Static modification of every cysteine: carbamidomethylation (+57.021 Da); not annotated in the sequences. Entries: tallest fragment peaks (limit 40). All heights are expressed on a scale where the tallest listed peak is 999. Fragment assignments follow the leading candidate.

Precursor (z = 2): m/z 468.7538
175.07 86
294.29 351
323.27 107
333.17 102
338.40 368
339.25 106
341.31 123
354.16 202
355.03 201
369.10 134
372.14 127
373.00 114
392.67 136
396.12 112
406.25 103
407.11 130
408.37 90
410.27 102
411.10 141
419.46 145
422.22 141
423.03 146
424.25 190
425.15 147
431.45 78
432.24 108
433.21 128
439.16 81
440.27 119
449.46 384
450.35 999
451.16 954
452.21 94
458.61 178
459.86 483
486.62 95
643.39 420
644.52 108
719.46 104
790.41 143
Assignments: no assignments
Rank 1: none found
Neutral mass: 935.493 Da

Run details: The sample under study is from Mus musculus. Sample details: run type: fraction series; material: bone marrow-derived macrophage conditioned medium; medium: serum-free medium; time: 24 hours culture; extract: SDS-PAGE gel slices, in-gel trypsin digest. The proteins were cleaved with trypsin. Instrument | LTQ Orbitrap. MS2 resolution: low (0.5 m/z tolerance).